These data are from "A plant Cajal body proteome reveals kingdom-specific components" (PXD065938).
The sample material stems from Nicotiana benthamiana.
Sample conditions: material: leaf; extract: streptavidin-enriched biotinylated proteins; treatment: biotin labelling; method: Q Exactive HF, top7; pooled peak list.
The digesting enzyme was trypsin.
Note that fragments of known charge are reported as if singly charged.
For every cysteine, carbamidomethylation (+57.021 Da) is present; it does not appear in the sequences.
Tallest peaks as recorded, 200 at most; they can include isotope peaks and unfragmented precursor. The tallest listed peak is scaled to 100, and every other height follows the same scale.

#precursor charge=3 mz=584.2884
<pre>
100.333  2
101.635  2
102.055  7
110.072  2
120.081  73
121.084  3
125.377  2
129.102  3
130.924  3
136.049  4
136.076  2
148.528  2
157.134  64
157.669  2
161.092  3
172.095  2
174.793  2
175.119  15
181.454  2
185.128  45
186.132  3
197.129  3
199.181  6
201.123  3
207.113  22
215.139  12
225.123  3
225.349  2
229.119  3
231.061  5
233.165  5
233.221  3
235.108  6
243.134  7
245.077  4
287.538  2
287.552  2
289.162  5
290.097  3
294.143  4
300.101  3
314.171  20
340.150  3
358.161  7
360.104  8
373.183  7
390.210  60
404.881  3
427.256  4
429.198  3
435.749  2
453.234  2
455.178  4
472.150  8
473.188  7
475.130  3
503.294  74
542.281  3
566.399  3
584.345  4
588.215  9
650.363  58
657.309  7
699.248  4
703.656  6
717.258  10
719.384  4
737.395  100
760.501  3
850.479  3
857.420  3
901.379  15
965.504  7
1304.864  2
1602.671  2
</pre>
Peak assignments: 175.119 y1; 289.162 y2; 390.210 y3; 503.294 y4; 650.363 y5; 737.395 y6; 850.479 y7; 965.504 y8; 185.128 b2; 314.171 b3; 427.256 b4; 542.281 b5; 657.309 b6; 901.379 b8; 373.183 y3-NH3; 719.384 y6-H2O; 157.134 a2; 197.129 int IT-H2O; 201.123 int IS; 207.113 int SF-CO; 215.139 int IT; 225.123 int IE-H2O; 229.119 int LD; 231.061 int DD; 235.108 int SF; 243.134 int IE; 245.077 int DE; 340.150 int ELD-H2O; 358.161 int ELD; 360.104 int DDE; 473.188 int ELDD; 475.130 int DDED; 102.055 immonium E; 120.081 immonium F; 121.084 immonium F iso1; 186.132 b2 iso1
Peptide call: AIELDDEDISFITNR - very strong
Molecular formula: C75H119N19O29; Precursor error: +0.7 ppm; Bonds covered: 13 of 14; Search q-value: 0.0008; Observed mass: 1749.843 Da; Order taken from the database: A1-I2